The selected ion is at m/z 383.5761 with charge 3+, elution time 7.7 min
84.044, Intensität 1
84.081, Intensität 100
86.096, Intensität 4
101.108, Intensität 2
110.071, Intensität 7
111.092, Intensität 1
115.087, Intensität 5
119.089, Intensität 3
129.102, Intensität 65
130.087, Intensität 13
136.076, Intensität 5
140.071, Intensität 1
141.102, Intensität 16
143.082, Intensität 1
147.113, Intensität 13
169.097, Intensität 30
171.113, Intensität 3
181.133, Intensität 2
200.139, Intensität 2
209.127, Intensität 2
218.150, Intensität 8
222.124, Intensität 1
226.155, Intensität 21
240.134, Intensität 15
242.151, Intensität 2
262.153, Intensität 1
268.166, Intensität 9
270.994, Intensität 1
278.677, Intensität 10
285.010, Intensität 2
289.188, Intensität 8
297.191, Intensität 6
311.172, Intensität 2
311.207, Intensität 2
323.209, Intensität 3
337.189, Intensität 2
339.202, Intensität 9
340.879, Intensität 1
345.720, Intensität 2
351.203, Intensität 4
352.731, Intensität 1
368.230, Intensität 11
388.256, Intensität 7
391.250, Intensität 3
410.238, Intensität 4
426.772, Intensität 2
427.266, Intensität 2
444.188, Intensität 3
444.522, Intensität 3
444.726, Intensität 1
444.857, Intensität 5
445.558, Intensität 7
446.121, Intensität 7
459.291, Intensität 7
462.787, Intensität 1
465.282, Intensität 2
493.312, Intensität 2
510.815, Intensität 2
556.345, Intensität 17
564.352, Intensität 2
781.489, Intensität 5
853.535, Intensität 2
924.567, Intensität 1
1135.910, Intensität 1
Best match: KPAAPKPAVAAK - strong, 90%
Mods: none
Elemental formula: C53H93N15O13
Precursor error: -1.1 ppm
Explained intensity: 74%
Precursor neutral mass: 1147.706 Da
Residues whose order the peaks leave open: none
Ions assigned:
84.081 imm(K-NH3)
129.102 y1-H2O+
226.155 b2+
556.345 y6+
240.134 PAA internal
130.087 y1-NH3+
147.113 y1+
368.230 b4+
278.677 y6++
339.202 PAVA internal
268.166 PAV internal
289.188 y3+
218.150 y2+
388.256 y4+
459.291 y5+
297.191 b3+
781.489 y8+
351.203 b4-NH3+
410.238 PAVAA internal
323.209 PKP internal
391.250 y8++
242.151 AVA internal
101.108 a1+
510.815 y11++
426.772 y9++
493.312 PKPAV internal
564.352 PKPAVA internal
209.127 b2-NH3+
465.282 b5+
200.139 y2-H2O+
337.189 PAAP internal
345.720 b7++
340.879 y11+++

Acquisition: The protease used was trypsin. Note that the data were acquired on Q Exactive with HCD fragmentation.